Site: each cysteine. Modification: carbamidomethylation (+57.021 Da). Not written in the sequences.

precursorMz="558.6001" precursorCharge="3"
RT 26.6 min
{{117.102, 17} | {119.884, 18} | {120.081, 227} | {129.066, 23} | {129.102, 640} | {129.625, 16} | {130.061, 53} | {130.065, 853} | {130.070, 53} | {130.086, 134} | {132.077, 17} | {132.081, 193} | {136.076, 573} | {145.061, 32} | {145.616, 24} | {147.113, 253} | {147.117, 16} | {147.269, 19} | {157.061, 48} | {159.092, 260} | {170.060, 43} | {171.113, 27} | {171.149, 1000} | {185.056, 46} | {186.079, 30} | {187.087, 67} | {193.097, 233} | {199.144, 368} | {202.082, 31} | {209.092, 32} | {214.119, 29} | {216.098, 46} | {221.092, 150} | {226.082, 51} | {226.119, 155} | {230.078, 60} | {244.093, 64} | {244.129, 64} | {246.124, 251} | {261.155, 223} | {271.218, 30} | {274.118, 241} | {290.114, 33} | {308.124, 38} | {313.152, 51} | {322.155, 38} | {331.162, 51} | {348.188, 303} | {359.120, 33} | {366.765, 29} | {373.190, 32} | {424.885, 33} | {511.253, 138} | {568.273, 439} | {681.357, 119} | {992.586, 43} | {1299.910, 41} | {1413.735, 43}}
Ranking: {"VVSWYDNEIGYSNK": 0.99}
Elemental formula: C76H108N18O25; Monoisotopic mass: 1672.7733 Da; Share of listed intensity explained: 72%; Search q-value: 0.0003; Measured neutral mass: 1672.778 Da; Order not shown by the fragments: S3-E8
Interpreted peaks: 129.102 y1-H2O+ | 130.086 y1-NH3+ | 136.076 imm. Y | 147.113 y1+ | 159.092 imm. W | 171.113 int IG | 171.149 a2+ | 193.097 int GY-CO | 199.144 b2+ | 202.082 int SN | 216.098 int NE-CO | 221.092 int GY | 226.082 int NE-H2O | 230.078 int DN | 244.093 int NE | 244.129 y2-NH3+ | 246.124 int SW-CO | 261.155 y2+ | 274.118 int SW | 290.114 int GYS-H2O | 308.124 int GYS | 331.162 y3-NH3+ | 348.188 y3+ | 359.120 int DNE | 373.190 int VSW | 511.253 y4+ | 568.273 y5+ | 681.357 y6+

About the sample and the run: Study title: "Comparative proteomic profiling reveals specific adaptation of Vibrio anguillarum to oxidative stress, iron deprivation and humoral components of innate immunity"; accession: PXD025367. Derived from Vibrio anguillarum. Proteins were digested with trypsin. Acquisition: HCD on Q Exactive.